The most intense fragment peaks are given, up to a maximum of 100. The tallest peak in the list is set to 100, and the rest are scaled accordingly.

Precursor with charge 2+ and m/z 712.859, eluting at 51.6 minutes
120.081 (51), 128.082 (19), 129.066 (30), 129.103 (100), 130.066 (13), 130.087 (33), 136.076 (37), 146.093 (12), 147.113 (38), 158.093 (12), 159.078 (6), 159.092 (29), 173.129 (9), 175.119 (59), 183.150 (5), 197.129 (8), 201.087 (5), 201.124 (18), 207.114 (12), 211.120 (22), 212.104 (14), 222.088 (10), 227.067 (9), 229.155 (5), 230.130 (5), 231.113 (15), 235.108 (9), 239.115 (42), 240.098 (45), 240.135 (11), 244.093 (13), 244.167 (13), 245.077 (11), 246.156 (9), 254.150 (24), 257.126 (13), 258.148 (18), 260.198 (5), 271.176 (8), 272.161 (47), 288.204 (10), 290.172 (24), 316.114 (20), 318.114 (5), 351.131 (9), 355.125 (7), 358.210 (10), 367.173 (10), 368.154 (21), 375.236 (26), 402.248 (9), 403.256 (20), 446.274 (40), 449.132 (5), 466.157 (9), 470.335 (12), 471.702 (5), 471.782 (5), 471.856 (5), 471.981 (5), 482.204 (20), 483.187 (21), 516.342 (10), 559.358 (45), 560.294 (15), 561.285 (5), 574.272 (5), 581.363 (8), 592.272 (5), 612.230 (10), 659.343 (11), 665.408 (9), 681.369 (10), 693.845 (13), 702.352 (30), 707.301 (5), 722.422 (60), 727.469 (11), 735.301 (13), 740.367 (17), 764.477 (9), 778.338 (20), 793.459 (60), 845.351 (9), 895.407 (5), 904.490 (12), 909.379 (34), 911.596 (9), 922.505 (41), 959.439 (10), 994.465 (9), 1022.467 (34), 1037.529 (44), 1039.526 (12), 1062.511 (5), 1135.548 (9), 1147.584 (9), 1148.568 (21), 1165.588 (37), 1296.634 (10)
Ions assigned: 147.113 (y1 +K), 290.172 (y2 +E[Methyl]), 403.256 (y3 +I), 516.342 (y4 +L), 1062.511 (y9), 592.272 (b5), 707.301 (b6 +D), 778.338 (b7 +A), 909.379 (b8 +M), 1022.467 (b9 +L), 1135.548 (b10 +I), 129.103 (y1-H2O), 130.087 (y1-NH3), 272.161 (y2-H2O), 994.465 (a9), 120.081 (immonium F)
Peptide call: KSFNDDAMLIE[Methyl]K, 90%
Elemental formula: C62H101N15O21S | Explained intensity: 24% | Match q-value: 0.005 | Residues whose order the peaks leave open: K1-F3, N4-D5

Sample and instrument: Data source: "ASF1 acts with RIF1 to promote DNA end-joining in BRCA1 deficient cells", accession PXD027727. The sample was taken from Homo sapiens. Conditions of this sample: strain: HEK293T; material: cells; genotype: SFB tag knock-in at endogenous RIF1 N-terminus; treatment: bait: SFB-RIF1; extract: soluble fraction, tandem affinity purification. Protease used: trypsin. Peptides were fragmented with HCD and the spectra were recorded on Q Exactive HF.